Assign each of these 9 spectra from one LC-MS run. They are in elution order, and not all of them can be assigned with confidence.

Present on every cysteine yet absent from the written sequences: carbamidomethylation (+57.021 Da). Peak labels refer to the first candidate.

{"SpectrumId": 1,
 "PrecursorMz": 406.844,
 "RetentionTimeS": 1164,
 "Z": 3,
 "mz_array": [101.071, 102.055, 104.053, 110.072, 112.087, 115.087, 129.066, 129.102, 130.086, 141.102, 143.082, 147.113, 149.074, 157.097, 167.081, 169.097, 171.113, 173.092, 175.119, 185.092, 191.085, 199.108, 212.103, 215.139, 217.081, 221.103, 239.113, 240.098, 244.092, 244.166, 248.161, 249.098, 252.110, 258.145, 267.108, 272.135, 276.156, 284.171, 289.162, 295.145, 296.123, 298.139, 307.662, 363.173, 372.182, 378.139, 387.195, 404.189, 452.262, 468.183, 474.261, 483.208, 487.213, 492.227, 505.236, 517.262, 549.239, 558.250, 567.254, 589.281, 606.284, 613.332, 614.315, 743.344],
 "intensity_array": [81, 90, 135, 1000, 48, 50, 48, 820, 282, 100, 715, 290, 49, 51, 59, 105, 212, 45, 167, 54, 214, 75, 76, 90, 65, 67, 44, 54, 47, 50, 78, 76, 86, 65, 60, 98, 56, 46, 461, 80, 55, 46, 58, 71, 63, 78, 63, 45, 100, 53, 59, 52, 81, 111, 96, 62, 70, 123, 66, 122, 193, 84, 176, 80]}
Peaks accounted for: {"immonium H": 110.07, "y2": 289.16, "a2": 191.09, "y5": 606.28, "y1": 175.12, "immonium M": 104.05, "y2-17": 272.14, "y4": 505.24, "immonium E": 102.06, "immonium Q": 101.07, "y6": 743.34, "y6-18^2+": 363.17, "immonium R-17": 112.09, "y3": 404.19}
Candidate: SMQEHTTDNR
Certainty: 99%
Theoretical neutral mass: 1217.5095 Da | Explained intensity: 33% | Bonds covered: 6 of 9 | Measured neutral mass: 1217.510 Da
Likely interfering peptide: KGEGDAAPSEEK, 3+, precursor 406.53. Ions: y1 147.11, y2 276.16, b5 487.21, y4 492.23, b6 558.25, y5 589.28

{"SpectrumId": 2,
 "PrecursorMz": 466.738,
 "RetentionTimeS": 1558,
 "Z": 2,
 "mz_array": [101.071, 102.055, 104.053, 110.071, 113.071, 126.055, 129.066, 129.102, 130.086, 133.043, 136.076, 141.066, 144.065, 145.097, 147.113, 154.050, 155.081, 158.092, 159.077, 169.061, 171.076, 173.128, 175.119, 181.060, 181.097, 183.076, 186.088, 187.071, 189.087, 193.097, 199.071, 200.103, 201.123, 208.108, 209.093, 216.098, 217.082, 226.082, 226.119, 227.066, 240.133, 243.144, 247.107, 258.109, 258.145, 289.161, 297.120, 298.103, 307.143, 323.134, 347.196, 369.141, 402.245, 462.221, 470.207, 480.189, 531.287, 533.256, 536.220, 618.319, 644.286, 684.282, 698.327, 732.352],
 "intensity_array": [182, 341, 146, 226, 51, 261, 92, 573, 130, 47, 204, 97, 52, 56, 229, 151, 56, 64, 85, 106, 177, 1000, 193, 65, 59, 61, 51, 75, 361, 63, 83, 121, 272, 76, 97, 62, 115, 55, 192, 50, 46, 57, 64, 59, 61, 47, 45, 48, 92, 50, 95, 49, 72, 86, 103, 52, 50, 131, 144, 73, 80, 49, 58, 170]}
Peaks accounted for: {"a2": 173.13, "y1-18": 129.10, "immonium E": 102.06, "b2": 201.12, "y1": 147.11, "immonium Q": 101.07, "y7": 732.35, "y5": 533.26, "y1-17": 130.09, "y3": 347.20, "y4": 462.22, "y6-17": 644.29, "y2-18": 258.15, "int. ADA": 258.11}
Candidate: SLAQADAEK
Certainty: 99%
Theoretical neutral mass: 931.4611 Da | Explained intensity: 42% | Bonds covered: 5 of 8 | Measured neutral mass: 931.461 Da

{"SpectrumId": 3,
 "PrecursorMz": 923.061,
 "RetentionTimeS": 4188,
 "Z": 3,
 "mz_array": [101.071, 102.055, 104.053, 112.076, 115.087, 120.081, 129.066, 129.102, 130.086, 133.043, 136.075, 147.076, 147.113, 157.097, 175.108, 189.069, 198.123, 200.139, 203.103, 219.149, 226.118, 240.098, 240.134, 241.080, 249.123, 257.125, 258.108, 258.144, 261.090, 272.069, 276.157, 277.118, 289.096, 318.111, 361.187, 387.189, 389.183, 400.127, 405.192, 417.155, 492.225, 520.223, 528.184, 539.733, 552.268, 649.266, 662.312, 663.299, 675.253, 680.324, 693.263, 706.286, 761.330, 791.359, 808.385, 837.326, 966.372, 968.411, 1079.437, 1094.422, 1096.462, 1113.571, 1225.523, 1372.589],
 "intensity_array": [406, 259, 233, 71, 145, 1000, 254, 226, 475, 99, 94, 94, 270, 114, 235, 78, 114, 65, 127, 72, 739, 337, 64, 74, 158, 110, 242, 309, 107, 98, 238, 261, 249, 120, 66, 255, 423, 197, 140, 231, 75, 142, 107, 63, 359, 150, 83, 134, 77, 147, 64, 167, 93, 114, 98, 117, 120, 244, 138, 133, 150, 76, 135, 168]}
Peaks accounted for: {"immonium F": 120.08, "int. PQ": 226.12, "y1-17": 130.09, "int. PQY": 389.18, "immonium Q": 101.07, "y4": 552.27, "int. EQ-18": 240.10, "y2-18": 258.14, "y1": 147.11, "int. FE": 277.12, "immonium E": 102.06, "y3-18": 387.19, "int. QC": 289.10, "y7": 968.41, "int. EQ": 258.11, "y2": 276.16, "a2": 175.11, "immonium M": 104.05, "int. QCQ": 417.16, "y1-18": 129.10, "y10": 1372.59, "int. PQYMEG": 706.29, "int. FE-28": 249.12, "int. PQYME": 649.27, "y8": 1096.46, "y5": 680.32, "int. PQYM": 520.22, "y3": 405.19, "y8-17": 1079.44, "y9": 1225.52, "y5-17": 663.30, "b2": 203.10, "int. MEG": 318.11, "y6-17": 791.36, "int. PQ-28": 198.12, "int. QQ": 257.13, "int. ME": 261.09, "immonium C(cam)": 133.04, "y6": 808.39, "immonium Y": 136.08, "y5-18": 662.31, "int. GM": 189.07, "y8-18^2+": 539.73}
Candidate: TTPQYMEGMEQVFEQCQQFEEK
Certainty: 99%
Theoretical neutral mass: 2766.1612 Da | Explained intensity: 82% | Bonds covered: 11 of 21 | Measured neutral mass: 2766.161 Da

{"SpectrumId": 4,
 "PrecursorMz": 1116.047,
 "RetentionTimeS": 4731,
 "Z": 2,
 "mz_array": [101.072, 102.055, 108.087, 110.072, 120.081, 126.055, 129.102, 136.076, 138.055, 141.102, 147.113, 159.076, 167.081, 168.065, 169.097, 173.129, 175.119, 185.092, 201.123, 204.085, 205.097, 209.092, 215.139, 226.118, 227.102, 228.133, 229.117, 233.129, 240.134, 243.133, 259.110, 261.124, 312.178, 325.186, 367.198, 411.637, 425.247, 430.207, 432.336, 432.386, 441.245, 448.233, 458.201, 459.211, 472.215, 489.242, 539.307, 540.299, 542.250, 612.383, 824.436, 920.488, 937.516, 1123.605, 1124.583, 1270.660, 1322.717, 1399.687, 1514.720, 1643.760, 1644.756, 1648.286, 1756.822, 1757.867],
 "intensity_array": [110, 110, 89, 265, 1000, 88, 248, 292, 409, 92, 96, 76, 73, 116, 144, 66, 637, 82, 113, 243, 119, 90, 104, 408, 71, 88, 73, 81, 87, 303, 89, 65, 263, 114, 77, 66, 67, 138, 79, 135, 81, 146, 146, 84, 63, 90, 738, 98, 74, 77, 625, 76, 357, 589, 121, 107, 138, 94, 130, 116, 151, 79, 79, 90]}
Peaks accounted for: {"immonium F": 120.08, "y4": 539.31, "y1": 175.12, "y7": 824.44, "y9": 1123.61, "y8": 937.52, "int. LE": 243.13, "immonium H": 110.07, "y2": 312.18, "a2": 129.10, "y13 M+1": 1644.76, "b5-17": 458.20, "y12": 1514.72, "int. GF": 205.10, "y13": 1643.76, "int. LD-28": 201.12, "immonium E": 102.06, "y10": 1270.66, "int. LE-28": 215.14, "y11": 1399.69, "int. NL": 228.13, "y8-17": 920.49, "int. LD": 229.12}
Candidate: VGFGNLEDEFWLGLDNIHR
Certainty: 99%
Theoretical neutral mass: 2230.0807 Da | Explained intensity: 58% | Bonds covered: 10 of 18 | Measured neutral mass: 2230.079 Da

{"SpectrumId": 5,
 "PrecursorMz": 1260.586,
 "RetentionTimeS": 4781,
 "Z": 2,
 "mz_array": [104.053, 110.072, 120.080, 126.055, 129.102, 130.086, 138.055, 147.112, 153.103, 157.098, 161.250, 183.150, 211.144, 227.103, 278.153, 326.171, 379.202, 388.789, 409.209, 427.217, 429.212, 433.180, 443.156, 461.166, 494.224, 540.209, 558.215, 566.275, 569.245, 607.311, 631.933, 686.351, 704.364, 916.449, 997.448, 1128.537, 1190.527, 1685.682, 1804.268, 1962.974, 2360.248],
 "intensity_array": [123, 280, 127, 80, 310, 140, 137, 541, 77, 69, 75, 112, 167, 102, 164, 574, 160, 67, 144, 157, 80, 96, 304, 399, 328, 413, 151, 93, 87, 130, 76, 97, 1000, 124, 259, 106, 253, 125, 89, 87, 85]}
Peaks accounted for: {"y6": 704.36, "int. PLD": 326.17, "y1": 147.11, "b5-18": 540.21, "b4": 461.17, "y4": 494.22, "y1-18": 129.10, "b4-18": 443.16, "immonium H": 110.07, "int. LP": 211.14, "y2": 278.15, "y3": 379.20, "int. PLDT": 427.22, "b5": 558.22, "y1-17": 130.09, "y5": 607.31, "immonium F": 120.08, "b16-18": 1685.68, "y17^2+": 916.45, "immonium M": 104.05, "int. LP-28": 183.15, "y6-18": 686.35, "int. PSPFH": 566.28, "y18": 1962.97, "int. PSPF": 429.21}
Candidate: (-17.03)-QFDSPMPSPFHGGSFTLPLDTMK
Certainty: 90%
Theoretical neutral mass: 2519.1501 Da | Explained intensity: 77% | Bonds covered: 9 of 22 | Measured neutral mass: 2519.157 Da

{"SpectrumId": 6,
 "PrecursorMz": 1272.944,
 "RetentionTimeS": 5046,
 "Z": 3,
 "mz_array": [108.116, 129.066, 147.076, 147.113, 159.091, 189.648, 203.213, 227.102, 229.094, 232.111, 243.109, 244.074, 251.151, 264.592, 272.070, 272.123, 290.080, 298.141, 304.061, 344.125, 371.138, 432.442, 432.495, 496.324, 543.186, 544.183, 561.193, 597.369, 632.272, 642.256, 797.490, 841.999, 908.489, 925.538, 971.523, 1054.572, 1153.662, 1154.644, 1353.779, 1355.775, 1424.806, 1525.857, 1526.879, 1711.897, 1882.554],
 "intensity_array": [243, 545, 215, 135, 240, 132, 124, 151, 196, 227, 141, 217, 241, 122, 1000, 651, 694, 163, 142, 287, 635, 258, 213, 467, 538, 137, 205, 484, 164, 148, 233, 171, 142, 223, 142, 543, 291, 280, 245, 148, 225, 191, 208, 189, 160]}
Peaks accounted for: {"b2-18": 272.07, "b2": 290.08, "int. VDG": 272.12, "b3-18": 371.14, "y9": 1054.57, "b5-18": 543.19, "y5": 597.37, "y4": 496.32, "y10": 1153.66, "y12": 1353.78, "int. HL": 251.15, "immonium W": 159.09, "y7": 797.49, "y13": 1424.81, "y8": 925.54, "b5": 561.19, "int. NN": 229.09, "y14": 1525.86, "b6-18": 642.26, "int. NQ": 243.11, "y1": 147.11}
Candidate: ECVDGVLGGNDYNENNINQWTASIVEQSITHLVK
Certainty: 90%
Theoretical neutral mass: 3815.8061 Da | Explained intensity: 62% | Bonds covered: 12 of 33 | Measured neutral mass: 3815.810 Da

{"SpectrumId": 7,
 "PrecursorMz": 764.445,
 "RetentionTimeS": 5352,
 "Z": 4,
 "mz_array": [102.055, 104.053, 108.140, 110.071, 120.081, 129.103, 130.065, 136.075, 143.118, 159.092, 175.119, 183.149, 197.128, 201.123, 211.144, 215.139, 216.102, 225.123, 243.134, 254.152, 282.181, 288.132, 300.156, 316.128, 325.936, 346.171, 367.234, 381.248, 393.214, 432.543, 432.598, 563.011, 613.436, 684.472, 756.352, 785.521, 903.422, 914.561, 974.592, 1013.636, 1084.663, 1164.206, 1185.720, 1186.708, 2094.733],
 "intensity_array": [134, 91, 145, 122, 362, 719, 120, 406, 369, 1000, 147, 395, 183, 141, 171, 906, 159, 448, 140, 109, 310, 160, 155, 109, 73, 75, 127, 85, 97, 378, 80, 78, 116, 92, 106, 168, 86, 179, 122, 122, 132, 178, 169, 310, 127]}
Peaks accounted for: {"immonium W": 159.09, "a2": 215.14, "b2-18": 225.12, "immonium Y": 136.08, "int. PL-28": 183.15, "int. PLA": 282.18, "y8": 914.56, "y21^2+": 1164.21, "int. PL": 211.14, "y11": 1185.72, "y7": 785.52, "int. WE-28": 288.13, "b3": 300.16, "y1": 175.12, "b2": 243.13, "a1": 102.06, "y10": 1084.66, "y9": 1013.64, "y5": 613.44, "int. WE": 316.13, "int. TYK": 393.21, "y6": 684.47, "int. PLAV": 381.25}
Candidate: ELGIWEPLAVKLQTYKTAVETAVLLLR
Certainty: 90%
Theoretical neutral mass: 3053.7529 Da | Explained intensity: 59% | Bonds covered: 11 of 26 | Measured neutral mass: 3053.751 Da

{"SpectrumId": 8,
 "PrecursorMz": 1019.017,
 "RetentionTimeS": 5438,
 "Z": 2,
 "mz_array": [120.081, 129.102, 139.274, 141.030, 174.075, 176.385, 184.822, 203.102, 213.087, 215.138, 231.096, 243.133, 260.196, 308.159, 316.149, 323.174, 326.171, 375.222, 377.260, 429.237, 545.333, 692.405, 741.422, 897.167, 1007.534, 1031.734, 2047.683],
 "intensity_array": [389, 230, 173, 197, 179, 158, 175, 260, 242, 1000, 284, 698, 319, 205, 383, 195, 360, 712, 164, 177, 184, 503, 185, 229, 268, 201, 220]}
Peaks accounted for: {"a2": 215.14, "y3": 375.22, "b2": 243.13, "y6": 692.41, "immonium F": 120.08, "int. SDL": 316.15, "b3-18": 326.17, "y2": 260.20, "int. TE": 231.10, "y9": 1007.53, "int. TE-28": 203.10, "int. TE-18": 213.09, "y1-18": 129.10, "y5": 545.33}
Candidate: ELTEESDLLSDIFGLDLK
Certainty: 90%
Theoretical neutral mass: 2036.0201 Da | Explained intensity: 70% | Bonds covered: 6 of 17 | Measured neutral mass: 2036.019 Da

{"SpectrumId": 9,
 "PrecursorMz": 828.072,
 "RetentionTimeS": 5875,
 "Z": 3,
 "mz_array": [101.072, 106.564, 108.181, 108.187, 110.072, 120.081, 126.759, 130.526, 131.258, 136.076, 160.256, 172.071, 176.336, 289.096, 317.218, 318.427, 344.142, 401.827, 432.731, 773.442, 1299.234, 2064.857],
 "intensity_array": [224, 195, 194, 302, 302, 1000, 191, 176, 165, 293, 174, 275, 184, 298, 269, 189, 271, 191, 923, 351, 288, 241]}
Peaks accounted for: {"y7": 773.44, "immonium Y": 136.08, "b3": 344.14, "y3": 317.22, "immonium Q": 101.07}
Candidate: DDLCQYVTSSDLAQILDDLGIK
Certainty: 60%
Measured neutral mass: 2481.194 Da

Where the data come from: The sample was obtained from Mus musculus. Sample conditions: strain: C57BL/6J; material: hippocampus; time: 7 days after status epilepticus induction. The proteins underwent trypsin digestion. Instrument: Q Exactive.